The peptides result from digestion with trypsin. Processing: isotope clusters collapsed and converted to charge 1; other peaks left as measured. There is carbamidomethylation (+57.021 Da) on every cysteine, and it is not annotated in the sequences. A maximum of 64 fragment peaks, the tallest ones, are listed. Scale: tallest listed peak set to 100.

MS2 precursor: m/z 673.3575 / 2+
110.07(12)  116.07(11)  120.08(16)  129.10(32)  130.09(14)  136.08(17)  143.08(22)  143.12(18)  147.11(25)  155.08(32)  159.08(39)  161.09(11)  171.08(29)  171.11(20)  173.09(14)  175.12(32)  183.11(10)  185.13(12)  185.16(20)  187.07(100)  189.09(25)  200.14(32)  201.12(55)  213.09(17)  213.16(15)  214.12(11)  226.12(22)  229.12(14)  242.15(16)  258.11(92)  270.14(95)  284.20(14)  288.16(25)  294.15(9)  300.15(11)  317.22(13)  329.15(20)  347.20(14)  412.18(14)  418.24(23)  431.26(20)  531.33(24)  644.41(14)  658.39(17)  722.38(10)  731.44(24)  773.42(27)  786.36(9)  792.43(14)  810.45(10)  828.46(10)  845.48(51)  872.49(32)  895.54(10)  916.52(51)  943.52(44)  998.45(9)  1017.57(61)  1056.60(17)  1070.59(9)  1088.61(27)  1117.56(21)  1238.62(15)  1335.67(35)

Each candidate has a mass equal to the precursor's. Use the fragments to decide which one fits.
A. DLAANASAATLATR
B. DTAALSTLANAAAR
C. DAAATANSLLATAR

Pick C, DAAATANSLLATAR. Totals of matched b and y ions: 4 for A, 2 for B and 13 for C.

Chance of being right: 0.99
Interpreted peaks: 159.08 = a2, 175.12 = y1, 187.07 = b2, 214.12 = internal-AAA, 258.11 = b3, 329.15 = b4, 347.20 = y3, 412.18 = b5-H2O, 418.24 = y4, 531.33 = y5, 644.41 = y6, 731.44 = y7, 828.46 = y8-NH3, 845.48 = y8, 916.52 = y9, 1017.57 = y10, 1070.59 = y11-H2O, 1088.61 = y11